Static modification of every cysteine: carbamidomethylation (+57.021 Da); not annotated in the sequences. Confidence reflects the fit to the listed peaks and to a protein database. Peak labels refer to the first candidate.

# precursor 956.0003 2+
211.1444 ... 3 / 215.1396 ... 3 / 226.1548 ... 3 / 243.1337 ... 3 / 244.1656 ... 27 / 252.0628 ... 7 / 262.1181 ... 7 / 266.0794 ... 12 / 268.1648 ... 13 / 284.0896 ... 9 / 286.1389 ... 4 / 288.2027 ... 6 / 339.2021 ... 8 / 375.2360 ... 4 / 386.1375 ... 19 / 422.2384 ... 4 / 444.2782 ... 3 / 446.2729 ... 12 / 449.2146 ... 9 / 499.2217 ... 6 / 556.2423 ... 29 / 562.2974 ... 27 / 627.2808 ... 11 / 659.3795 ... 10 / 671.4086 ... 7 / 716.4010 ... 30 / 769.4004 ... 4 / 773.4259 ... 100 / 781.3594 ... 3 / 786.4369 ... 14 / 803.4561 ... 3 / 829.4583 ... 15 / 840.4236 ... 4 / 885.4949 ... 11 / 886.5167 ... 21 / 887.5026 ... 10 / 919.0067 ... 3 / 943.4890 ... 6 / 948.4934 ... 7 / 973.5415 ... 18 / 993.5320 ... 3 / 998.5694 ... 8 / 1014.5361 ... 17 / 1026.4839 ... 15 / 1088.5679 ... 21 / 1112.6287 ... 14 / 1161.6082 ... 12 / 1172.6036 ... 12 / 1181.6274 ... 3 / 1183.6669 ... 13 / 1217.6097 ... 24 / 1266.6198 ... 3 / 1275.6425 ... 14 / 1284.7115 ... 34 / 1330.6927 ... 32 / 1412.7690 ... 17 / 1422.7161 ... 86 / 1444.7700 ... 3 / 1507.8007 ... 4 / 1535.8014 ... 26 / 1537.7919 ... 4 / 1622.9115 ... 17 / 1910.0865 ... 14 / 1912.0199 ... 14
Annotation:
226.15: y2-18
244.17: y2
268.16: internal-PLG
339.20: internal-PLGA
386.14: b3
444.28: y4
499.22: b4
556.24: b5
627.28: b6
671.41: y6
769.40: y7-17
781.36: b8-18
786.44: y7
885.49: y8
1026.48: b10
1112.63: y10
1183.67: y11
1284.71: y12
1412.77: y14
1622.91: y16
Peptide call: [+42.0106]-MDPLGATANLVDINSLPK, probability 0.99
Modifications: acetylation on the N-terminus; Formula: C83H139N21O28S; Calculated monoisotopic mass: 1909.9819 Da; Mass error: +2.2 ppm; Explained intensity: 30%; Cleavages seen: 12 of 17; Precursor neutral mass: 1909.986 Da; Order not fixed by the main ion series: M1-D2, N9-L10, I13-N14, S15-L16, P17-K18

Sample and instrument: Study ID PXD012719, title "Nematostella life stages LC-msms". The sample is from Nematostella vectensis. Proteolytic enzyme: trypsin. Analysis was carried out on Q Exactive. Charge deconvolution was applied to those fragments whose charge was readable.